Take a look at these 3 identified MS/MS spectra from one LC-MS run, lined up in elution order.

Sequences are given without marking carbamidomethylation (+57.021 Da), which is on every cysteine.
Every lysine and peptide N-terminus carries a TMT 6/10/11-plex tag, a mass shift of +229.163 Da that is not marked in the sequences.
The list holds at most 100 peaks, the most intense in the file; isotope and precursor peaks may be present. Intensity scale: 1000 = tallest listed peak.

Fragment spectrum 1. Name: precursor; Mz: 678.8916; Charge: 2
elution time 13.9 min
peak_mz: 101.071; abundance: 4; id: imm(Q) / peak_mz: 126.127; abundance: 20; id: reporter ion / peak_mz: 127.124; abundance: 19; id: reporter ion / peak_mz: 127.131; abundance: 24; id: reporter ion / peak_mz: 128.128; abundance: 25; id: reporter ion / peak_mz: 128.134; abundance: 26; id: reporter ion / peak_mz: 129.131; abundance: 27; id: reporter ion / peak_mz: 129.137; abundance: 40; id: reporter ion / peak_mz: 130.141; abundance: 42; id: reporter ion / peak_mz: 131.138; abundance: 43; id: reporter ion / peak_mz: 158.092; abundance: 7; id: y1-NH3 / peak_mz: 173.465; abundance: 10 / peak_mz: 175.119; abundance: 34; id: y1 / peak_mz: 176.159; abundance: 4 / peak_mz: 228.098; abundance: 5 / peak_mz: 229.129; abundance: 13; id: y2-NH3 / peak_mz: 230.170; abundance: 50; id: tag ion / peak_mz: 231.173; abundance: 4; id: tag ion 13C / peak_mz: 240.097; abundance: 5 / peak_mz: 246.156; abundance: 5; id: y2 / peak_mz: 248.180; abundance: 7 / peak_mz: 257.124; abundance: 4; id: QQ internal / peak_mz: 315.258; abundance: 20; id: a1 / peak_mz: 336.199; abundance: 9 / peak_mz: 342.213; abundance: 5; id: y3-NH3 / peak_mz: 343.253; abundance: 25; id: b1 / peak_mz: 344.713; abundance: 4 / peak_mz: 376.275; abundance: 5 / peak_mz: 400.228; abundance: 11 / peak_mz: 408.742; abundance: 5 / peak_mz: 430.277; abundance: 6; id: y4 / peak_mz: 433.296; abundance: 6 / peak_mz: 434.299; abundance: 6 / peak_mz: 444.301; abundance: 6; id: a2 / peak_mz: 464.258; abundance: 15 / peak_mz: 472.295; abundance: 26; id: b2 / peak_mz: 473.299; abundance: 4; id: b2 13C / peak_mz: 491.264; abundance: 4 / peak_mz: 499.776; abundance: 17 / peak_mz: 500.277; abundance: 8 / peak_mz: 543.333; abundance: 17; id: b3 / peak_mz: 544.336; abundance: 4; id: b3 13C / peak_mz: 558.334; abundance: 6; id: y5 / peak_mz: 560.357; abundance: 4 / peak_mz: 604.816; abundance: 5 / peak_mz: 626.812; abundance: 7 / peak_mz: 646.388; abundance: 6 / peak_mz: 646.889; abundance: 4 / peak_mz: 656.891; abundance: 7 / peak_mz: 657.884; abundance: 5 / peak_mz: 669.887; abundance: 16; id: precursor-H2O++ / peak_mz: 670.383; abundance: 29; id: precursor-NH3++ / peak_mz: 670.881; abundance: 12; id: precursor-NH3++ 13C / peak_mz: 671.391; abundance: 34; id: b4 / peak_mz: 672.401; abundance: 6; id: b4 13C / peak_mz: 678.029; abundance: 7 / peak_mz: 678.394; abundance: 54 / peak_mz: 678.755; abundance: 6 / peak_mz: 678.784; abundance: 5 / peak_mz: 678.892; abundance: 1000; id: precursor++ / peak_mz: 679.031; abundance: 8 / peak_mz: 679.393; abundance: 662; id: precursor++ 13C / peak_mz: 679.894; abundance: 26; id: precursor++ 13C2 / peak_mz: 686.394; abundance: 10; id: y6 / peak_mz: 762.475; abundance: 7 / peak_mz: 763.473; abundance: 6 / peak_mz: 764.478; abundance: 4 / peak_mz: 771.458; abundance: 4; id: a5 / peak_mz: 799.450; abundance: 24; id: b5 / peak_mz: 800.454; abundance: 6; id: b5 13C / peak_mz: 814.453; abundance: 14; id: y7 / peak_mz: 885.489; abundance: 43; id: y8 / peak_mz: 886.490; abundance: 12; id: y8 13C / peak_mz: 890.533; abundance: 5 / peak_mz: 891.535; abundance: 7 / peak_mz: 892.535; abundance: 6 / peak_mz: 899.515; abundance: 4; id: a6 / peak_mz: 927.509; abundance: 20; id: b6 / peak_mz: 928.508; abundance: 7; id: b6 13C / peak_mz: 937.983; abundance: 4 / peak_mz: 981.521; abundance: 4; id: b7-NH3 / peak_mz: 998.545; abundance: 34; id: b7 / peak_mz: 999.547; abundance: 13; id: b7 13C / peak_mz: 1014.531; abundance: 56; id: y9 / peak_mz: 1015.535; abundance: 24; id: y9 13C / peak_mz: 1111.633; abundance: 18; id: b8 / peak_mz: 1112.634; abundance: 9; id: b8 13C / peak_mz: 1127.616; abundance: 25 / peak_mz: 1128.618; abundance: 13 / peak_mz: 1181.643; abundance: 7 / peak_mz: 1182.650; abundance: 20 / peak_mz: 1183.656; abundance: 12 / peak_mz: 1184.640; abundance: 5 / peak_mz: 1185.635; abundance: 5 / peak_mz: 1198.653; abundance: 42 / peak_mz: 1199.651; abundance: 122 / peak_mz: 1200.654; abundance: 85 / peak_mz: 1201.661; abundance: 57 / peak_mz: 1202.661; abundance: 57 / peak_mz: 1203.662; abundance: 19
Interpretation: LEAQQQALAR, 0.99
Elemental formula: C55[13C]4H102N17[15N]O18; Calculated mass: 1355.7724 Da

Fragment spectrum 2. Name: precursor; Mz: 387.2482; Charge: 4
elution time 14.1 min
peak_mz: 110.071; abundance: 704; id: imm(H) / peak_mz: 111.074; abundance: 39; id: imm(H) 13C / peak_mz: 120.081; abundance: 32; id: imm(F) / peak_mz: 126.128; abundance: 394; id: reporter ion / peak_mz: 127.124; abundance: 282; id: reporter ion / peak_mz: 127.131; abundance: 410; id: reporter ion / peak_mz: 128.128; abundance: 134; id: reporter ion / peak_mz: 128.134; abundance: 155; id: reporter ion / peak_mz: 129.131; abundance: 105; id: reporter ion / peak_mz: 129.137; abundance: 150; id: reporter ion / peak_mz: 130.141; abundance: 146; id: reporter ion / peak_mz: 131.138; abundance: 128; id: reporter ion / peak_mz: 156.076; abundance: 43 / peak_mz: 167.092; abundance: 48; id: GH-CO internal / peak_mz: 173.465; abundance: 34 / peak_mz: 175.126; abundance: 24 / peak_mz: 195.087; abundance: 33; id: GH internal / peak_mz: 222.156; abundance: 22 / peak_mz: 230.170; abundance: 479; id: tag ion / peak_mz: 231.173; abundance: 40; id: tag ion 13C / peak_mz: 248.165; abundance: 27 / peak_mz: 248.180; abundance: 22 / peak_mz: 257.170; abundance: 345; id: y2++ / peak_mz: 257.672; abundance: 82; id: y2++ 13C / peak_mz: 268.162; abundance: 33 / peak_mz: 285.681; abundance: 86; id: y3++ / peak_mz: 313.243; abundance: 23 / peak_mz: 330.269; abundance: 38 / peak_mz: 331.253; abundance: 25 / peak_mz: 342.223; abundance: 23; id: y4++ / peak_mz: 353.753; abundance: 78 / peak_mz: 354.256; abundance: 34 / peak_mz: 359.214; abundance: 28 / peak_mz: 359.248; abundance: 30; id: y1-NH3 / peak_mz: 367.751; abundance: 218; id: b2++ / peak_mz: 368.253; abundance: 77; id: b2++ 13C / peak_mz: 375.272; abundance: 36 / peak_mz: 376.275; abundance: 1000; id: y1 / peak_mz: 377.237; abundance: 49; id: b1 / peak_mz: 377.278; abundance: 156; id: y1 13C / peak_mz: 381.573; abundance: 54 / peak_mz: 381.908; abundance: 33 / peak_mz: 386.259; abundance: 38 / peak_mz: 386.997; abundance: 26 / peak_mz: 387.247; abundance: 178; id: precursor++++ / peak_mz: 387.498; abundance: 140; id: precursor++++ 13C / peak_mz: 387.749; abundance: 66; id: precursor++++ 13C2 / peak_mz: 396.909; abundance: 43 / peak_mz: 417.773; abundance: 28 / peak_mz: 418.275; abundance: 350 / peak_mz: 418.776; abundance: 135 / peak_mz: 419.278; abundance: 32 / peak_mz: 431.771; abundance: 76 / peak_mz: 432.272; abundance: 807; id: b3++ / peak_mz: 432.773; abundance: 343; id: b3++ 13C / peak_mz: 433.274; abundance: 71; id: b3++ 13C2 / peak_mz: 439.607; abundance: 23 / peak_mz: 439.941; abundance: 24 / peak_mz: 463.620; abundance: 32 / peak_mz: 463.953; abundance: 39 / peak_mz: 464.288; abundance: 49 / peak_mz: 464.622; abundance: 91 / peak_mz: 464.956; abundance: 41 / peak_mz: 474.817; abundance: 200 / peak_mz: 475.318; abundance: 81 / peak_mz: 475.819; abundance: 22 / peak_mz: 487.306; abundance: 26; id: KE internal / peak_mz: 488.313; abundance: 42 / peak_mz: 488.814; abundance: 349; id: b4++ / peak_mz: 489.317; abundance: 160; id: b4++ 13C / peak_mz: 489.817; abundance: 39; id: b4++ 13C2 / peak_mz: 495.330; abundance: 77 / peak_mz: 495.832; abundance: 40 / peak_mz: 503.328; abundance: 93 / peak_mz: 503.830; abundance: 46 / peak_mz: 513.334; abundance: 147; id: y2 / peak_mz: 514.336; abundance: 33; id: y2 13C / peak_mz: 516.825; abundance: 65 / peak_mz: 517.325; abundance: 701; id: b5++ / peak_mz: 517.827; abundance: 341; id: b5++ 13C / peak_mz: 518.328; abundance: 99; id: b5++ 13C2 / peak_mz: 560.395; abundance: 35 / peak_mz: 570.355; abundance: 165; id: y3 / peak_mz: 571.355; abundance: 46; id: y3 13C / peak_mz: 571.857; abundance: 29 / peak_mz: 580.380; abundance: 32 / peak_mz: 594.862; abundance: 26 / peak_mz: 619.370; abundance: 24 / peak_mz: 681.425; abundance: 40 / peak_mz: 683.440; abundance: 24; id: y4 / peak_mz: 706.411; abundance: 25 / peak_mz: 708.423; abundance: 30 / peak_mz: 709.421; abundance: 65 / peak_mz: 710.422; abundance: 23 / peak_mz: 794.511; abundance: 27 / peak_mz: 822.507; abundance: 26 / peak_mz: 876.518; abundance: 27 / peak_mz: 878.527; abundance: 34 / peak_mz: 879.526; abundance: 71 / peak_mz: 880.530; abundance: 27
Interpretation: FKELGHK, 0.99
Elemental formula: C64[13C]12H123N14[15N]3O16; Calculated mass: 1544.9647 Da

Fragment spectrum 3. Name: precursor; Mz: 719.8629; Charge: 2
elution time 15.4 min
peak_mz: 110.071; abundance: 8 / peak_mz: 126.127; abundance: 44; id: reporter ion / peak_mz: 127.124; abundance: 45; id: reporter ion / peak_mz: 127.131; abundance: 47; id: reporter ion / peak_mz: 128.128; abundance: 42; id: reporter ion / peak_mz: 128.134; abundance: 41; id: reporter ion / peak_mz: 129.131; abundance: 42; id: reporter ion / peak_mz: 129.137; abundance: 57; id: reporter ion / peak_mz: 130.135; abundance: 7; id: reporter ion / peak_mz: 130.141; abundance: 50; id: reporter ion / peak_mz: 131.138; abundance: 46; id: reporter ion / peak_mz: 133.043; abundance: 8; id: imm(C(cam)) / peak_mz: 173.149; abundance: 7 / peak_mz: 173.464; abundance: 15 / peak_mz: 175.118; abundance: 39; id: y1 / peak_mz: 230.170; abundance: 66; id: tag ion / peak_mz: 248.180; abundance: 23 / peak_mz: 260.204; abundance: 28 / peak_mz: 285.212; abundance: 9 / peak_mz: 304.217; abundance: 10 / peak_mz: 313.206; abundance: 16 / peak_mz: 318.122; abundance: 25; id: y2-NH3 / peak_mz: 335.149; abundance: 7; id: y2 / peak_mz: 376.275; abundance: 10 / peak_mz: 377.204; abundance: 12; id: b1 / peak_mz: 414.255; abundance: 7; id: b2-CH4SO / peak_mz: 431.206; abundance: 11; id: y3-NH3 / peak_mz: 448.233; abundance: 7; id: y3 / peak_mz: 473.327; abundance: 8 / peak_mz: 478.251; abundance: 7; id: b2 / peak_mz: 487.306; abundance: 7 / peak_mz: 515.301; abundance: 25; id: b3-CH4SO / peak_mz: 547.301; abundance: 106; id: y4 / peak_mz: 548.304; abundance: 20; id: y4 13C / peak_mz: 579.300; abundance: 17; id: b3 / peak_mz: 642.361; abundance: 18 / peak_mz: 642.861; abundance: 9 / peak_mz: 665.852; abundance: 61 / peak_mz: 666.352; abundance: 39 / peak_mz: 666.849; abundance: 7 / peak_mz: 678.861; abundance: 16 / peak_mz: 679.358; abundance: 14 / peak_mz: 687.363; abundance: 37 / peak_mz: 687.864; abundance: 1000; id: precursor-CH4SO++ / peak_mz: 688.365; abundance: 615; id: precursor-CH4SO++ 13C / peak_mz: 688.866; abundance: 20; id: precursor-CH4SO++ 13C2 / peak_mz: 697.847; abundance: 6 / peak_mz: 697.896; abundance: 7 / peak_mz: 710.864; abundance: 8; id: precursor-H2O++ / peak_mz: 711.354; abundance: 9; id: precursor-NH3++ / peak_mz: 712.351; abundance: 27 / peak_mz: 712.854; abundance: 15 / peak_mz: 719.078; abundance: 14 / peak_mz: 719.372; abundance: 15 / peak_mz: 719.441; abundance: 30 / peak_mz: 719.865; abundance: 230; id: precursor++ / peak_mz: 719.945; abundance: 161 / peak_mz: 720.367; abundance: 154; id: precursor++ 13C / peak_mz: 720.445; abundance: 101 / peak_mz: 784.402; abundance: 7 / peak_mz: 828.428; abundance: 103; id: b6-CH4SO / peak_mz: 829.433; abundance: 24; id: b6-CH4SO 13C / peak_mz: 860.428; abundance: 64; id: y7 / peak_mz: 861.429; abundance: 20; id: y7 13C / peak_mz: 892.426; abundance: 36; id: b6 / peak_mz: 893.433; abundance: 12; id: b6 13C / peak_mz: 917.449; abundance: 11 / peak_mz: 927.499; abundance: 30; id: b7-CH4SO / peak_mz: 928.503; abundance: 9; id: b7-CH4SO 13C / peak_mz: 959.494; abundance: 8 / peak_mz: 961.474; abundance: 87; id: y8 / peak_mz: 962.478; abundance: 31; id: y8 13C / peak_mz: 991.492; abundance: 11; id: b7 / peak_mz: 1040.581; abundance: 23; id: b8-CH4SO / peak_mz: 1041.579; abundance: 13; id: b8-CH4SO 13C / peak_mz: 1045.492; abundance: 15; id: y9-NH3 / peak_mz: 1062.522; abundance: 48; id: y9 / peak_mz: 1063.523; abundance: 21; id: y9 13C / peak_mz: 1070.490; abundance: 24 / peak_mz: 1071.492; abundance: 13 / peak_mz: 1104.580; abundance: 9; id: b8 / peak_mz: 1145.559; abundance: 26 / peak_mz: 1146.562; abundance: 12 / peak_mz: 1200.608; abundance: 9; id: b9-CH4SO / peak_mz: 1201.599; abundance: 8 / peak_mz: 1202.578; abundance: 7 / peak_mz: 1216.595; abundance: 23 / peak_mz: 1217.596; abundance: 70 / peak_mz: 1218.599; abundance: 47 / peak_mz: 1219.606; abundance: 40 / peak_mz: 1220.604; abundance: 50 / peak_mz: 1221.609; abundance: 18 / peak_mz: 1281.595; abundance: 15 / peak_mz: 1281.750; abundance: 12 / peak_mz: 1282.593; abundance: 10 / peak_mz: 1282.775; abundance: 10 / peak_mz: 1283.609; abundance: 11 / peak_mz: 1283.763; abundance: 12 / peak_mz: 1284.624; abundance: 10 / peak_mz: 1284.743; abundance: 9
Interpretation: M(+15.99)TTPTDVLCR, 0.99
Elemental formula: C56[13C]4H104N15[15N]O20S2; Calculated mass: 1437.7159 Da

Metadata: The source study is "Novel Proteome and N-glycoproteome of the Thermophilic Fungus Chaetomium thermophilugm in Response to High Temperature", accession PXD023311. The sample originates from Thermochaetoides thermophila. Proteins were subjected to digestion with trypsin. Fragment spectra were generated by HCD and measured on Q Exactive Plus.